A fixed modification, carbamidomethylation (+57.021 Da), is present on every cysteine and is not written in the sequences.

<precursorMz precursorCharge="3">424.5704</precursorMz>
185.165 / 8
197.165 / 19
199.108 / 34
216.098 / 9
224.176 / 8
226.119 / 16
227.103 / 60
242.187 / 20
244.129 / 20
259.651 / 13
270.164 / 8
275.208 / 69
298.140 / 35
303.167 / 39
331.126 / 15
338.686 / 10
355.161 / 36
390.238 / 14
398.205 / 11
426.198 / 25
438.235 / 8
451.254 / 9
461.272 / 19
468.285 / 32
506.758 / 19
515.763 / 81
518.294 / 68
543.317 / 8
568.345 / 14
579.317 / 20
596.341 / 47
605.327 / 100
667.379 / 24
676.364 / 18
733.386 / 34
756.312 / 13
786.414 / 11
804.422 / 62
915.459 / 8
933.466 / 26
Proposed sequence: LPKEAGASGADKK
Posterior probability: 95%
Other possibilities: none close
Formula: C54H94N16O19
Monoisotopic mass: 1270.6881 Da
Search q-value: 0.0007
Observed mass: 1270.689 Da
Peak identities:
GAS internal: 216.098
DK internal: 244.129
y5²⁺: 259.651
b5²⁺: 270.164
y2: 275.208
y6²⁺: 303.167
SGAD internal: 331.126
y7²⁺: 338.686
y3: 390.238
b4-NH3: 451.254
y4: 461.272
b4: 468.285
y5: 518.294
a6: 568.345
b6-NH3: 579.317
b6: 596.341
y6: 605.327
b7: 667.379
y7: 676.364
y8: 733.386
y9-H2O: 786.414
y9: 804.422
y10-H2O: 915.459
y10: 933.466

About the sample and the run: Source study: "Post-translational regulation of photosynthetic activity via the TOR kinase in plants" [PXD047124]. Sample origin: Nicotiana benthamiana. Experimental condition: material: leaf; treatment: AZD-8055 (TOR inhibitor); dose: 10 µM. The digesting enzyme was trypsin. The mass spectrometer used was Q Exactive, with HCD as the fragmentation method.